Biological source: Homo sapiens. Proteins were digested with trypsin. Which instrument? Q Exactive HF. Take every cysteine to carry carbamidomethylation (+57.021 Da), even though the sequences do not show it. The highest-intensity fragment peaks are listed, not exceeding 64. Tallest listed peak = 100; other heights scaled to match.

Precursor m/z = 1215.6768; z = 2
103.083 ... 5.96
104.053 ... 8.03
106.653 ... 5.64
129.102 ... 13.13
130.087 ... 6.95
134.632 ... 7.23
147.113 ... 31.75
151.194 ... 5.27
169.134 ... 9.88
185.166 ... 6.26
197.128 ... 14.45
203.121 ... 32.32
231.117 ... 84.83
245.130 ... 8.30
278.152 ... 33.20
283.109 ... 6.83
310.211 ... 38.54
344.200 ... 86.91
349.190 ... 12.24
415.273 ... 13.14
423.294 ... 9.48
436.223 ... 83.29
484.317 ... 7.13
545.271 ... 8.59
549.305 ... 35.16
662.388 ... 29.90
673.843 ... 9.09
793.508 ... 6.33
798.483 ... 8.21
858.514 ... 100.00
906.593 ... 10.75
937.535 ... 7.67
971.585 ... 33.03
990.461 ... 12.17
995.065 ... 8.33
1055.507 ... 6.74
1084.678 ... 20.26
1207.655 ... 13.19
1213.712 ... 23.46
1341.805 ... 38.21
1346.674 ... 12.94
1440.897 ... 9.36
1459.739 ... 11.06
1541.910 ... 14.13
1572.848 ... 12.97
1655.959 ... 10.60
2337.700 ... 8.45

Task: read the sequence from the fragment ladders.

The precursor is at m/z 1215.6768, its charge is 2+, and its neutral mass is 2429.339 Da.

Take water plus a proton (19.018) as the start and read the y series from the C-terminus:
y1 147.113: +128.095 = K
y2 278.152: +131.039 = M
y3 349.190: +71.038 = A
y4 436.223: +87.033 = S
y5 549.305: +113.082 = L/I
y6 662.388: +113.083 = L/I
y8 858.514: +196.126 = a gap (could be P + V, in either order)
y9 971.585: +113.071 = L/I
y10 1084.678: +113.093 = L/I
y11 1213.712: +129.034 = E
y12 1341.805: +128.093 = K
y14 1541.910: +200.105 = a gap (could be L/I + S, or T + V, in either order)
y15 1655.959: +114.049 = N
Going from the last y ion to the whole peptide (MH+): 774.39 = a gap of unknown composition

b series, N-terminal residue first, counted from a proton (1.007):
b2 231.117: +230.110 = a gap (could be E + T, or M + V, in either order)
b3 344.200: +113.083 = L/I
b ion 990.461: +646.261 = a gap of unknown composition
b ion 1346.674: +356.213 = a gap of unknown composition
b ion 1459.739: +113.065 = L/I

From b 344.200, y 1655.959 and the neutral mass: 431.19 = a gap of unknown composition
From b 990.461, y 1541.910 and the neutral mass: 101.02 = T
From b 990.461, y 1341.805 and the neutral mass: 99.09 = V

What the steps support is <230.110>L<431.19>NTVKELL<196.126>LLSAMK; they leave the rest open. Each L may be isoleucine.

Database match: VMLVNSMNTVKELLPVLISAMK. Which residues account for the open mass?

230.110 Da is VM, whose residues add up to 230.109.
431.19 Da is VNSM, whose residues add up to 431.184.
196.126 Da is PV, whose residues add up to 196.121.
Calculated mass 2429.346 Da; observed 2429.339 Da.

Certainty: 99%
Annotation: 104.053 immonium M | 129.102 y1-18 | 130.087 y1-17 | 147.113 y1 | 169.134 PV-28 internal | 197.128 PV internal | 203.121 a2 | 231.117 b2 | 245.130 ML internal | 278.152 y2 | 310.211 LPV internal | 344.200 b3 | 349.190 y3 | 423.294 LLPV internal | 436.223 y4 | 549.305 y5 | 662.388 y6 | 673.843 b12^2 | 858.514 y8 | 937.535 y17^2 | 971.585 y9 | 990.461 b9 | 1084.678 y10 | 1213.712 y11 | 1341.805 y12 | 1346.674 b12 | 1440.897 y13 | 1459.739 b13 | 1541.910 y14 | 1572.848 b14 | 1655.959 y15